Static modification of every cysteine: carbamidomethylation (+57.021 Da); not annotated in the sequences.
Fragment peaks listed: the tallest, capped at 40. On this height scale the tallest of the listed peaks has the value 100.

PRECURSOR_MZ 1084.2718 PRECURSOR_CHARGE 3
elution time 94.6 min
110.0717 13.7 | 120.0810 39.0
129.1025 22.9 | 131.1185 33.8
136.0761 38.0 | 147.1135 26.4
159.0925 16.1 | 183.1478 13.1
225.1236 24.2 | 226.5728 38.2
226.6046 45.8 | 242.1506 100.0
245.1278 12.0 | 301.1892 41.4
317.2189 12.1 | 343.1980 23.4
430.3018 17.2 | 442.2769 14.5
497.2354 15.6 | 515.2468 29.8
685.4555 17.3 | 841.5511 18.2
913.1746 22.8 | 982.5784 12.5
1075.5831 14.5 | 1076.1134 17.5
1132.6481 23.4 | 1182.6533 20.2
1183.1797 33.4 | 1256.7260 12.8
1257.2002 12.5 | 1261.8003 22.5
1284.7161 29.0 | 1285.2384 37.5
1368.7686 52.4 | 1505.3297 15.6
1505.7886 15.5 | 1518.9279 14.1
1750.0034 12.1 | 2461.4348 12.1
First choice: LQTGDPAGFTLADTLACGTVGHIIGVGVVLGLK
Reliability: 90%
Formula: C145H240N38O44S
Calculated mass: 3249.7431 Da
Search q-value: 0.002
Observed mass: 3249.794 Da
Residues whose order the peaks leave open: L1-Q2, G4-D5, P6-A7, G8-F9, T10-D13, T14-L15, A16-C17, G18-V20, G21-I24, G25-V26, G27-V29, G31-L32
Peak assignments: 110.0717 = Imm-H; 120.0810 = Imm-F; 129.1025 = y1-H2O+; 147.1135 = y1+; 225.1236 = b2-NH3+; 242.1506 = b2+; 317.2189 = y3+; 343.1980 = b3+; 430.3018 = y4+; 497.2354 = b5-H2O+; 515.2468 = b5+; 685.4555 = y7+; 841.5511 = y9+; 982.5784 = y20++; 1182.6533 = y24++; 1261.8003 = y13+; 1284.7161 = y26++; 1368.7686 = y28++; 1505.3297 = y31++; 1518.9279 = y16+; 1750.0034 = y18+

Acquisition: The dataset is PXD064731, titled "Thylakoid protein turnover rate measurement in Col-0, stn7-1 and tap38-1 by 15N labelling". The sample analysed here came from Arabidopsis thaliana. Conditions of this sample: strain: Col-0; genotype: wild type; treatment: 15N metabolic labelling. Digestion of the proteins employed trypsin. Note that the data were acquired on Orbitrap Exploris 240 with HCD fragmentation.